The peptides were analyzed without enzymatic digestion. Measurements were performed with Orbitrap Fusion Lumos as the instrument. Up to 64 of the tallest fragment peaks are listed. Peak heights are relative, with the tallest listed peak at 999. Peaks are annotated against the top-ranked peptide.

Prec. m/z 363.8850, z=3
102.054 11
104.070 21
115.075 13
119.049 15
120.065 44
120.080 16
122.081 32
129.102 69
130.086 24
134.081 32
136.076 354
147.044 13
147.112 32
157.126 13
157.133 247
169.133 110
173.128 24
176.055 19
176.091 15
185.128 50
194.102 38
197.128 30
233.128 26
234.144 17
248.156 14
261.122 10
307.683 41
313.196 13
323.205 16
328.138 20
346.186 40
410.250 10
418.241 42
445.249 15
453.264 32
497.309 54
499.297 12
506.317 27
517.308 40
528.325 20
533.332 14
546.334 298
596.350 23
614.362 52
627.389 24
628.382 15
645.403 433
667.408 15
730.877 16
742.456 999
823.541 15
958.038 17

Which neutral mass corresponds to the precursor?
Subtract 1.00728 from the m/z and multiply the result by 3: 1088.633 Da.

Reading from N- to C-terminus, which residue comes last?
Lysine, written K.

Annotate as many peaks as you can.
y1	147.112
y2	234.144
y5	546.334
y6	645.403
y6^2	323.205
y7	742.456
y7^3	248.156
y8^2	453.264
b2	185.128
y1-18	129.102
y1-17	130.086
y5-18	528.325
y6-18	627.389
y6-17	628.382
a2	157.133
internal PV-28	169.133
internal PV	197.128
internal YP-28	233.128
internal YP	261.122
internal VGR	313.196
internal PVGR	410.250
internal PVGRVS	596.350
Imm-Y	136.076

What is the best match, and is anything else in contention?
ALYPVGRVSK (firm)